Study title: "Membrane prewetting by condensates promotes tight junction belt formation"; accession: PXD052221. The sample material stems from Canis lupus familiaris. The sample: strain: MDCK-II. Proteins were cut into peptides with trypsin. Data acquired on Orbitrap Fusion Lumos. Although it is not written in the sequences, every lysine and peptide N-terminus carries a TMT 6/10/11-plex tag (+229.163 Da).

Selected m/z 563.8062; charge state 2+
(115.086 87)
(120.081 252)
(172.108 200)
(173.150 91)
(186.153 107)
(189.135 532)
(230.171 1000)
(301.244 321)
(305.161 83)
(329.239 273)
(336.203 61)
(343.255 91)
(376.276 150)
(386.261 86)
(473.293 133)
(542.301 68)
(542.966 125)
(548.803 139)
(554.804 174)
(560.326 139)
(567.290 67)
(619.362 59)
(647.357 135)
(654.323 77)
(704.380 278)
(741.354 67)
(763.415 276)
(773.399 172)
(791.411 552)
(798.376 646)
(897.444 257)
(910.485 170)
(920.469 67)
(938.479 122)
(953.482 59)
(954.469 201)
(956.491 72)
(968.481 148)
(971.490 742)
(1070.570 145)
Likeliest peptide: VGSSSGSFR(+14.02) (strong)
Modifications: methylation on R9 | Calculated mass: 1125.5981 Da | Mass error: -0.2 ppm | Share of listed intensity explained: 70% | Bond coverage: 8 of 8 | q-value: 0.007 | Organism: Canis lupus
Fragment matches:
imm F	120.081
y1-NH3	172.108
y1	189.135
tag ion	230.171
a1	301.244
b1	329.239
y2	336.203
b2	386.261
b3	473.293
precursor-H2O^2+	554.804
b4	560.326
y5	567.290
a5	619.362
b5	647.357
y6	654.323
b6	704.380
y7	741.354
a7	763.415
b7-H2O	773.399
b7	791.411
y8	798.376
a8	910.485
b8-H2O	920.469
b8	938.479